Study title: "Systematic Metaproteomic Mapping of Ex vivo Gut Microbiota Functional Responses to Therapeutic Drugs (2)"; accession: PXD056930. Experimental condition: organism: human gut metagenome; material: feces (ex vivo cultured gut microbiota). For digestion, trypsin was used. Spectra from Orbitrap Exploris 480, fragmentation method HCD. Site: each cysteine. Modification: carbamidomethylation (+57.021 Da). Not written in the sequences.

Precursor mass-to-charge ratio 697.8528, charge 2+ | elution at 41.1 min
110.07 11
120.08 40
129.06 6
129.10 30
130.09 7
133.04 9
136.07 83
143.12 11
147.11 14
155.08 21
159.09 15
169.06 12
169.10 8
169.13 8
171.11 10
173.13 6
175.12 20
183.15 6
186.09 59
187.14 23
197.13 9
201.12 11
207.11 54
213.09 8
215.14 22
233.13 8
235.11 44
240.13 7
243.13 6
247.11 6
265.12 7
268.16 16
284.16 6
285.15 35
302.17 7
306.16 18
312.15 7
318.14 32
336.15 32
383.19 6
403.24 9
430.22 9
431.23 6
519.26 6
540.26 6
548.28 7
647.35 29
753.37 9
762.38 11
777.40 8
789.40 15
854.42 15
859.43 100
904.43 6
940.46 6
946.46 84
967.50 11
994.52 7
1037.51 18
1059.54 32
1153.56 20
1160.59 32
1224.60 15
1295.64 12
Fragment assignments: y1 at 175.12; y2 at 306.16; y4 at 548.28; y5 at 647.35; y6 at 762.38; y7 at 859.43; y7^2 at 430.22; y8 at 946.46; y9 at 1059.54; y10 at 1160.59; b2 at 235.11; b3 at 336.15; b3-H2O at 318.14; b4-H2O at 431.23; a2 at 207.11; internal LS-CO at 173.13; internal TL-CO at 187.14; internal TL-H2O at 197.13; internal LS at 201.12; internal PD at 213.09; internal TL at 215.14; internal LE at 243.13; internal YT-H2O at 247.11; internal YT at 265.12; internal PDV at 312.15; immonium Y at 136.07
Best candidate: AYTLSPDVLEMR [0.99]
Theoretical neutral mass: 1393.6912 Da
Mass error: -0.1 ppm
Explained intensity: 58%
Likely also present: GQVVPGLFAAGEITGGVHGGNR (3+), giving b2 at 186.09; b3 at 285.15; y5 at 540.26; y8 at 753.37; y9 at 854.42; y10 at 967.50; y12 at 1153.56; y13 at 1224.60; y14 at 1295.64